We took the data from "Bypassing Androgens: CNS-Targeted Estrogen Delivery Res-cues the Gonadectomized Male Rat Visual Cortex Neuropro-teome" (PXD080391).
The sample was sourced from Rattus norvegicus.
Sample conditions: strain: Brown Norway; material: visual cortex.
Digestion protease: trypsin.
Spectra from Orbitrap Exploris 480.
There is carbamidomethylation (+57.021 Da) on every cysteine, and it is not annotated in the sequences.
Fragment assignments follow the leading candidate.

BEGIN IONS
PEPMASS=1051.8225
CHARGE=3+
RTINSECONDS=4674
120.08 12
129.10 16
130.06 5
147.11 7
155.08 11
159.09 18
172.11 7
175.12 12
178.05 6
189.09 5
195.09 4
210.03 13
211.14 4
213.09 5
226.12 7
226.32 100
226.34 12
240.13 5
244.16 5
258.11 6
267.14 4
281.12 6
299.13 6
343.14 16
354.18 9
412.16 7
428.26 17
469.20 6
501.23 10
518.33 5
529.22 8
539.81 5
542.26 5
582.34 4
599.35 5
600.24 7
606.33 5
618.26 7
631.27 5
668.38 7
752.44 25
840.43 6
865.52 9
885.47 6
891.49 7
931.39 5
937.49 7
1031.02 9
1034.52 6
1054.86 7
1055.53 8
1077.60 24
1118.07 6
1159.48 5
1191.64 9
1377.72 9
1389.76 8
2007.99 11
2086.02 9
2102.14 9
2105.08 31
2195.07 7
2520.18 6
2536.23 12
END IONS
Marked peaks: {"147.11": "y1", "518.33": "y5", "752.44": "y7", "865.52": "y8", "1077.60": "y10", "1191.64": "y11", "1377.72": "y12", "2007.99": "y17", "2536.23": "y21", "189.09": "b2", "618.26": "b7", "129.10": "y1-H2O", "258.11": "b3-H2O", "469.20": "b6-H2O", "600.24": "b7-H2O", "299.13": "internal SGPG", "343.14": "internal PMN", "529.22": "internal PMNW", "606.33": "internal PHTAAK", "631.27": "internal PQFEE", "120.08": "immonium F", "159.09": "immonium W"}
Sequence: STSGPGMPMNWPQFEEWNPDLPHTAAKK
P(correct): 0.90
Modified residues: none | Calculated mass: 3152.4484 Da | Intensity explained: 35% | Cleavages seen: 10 of 27 | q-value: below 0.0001 | Organism: Rattus norvegicus | Measured neutral mass: 3152.446 Da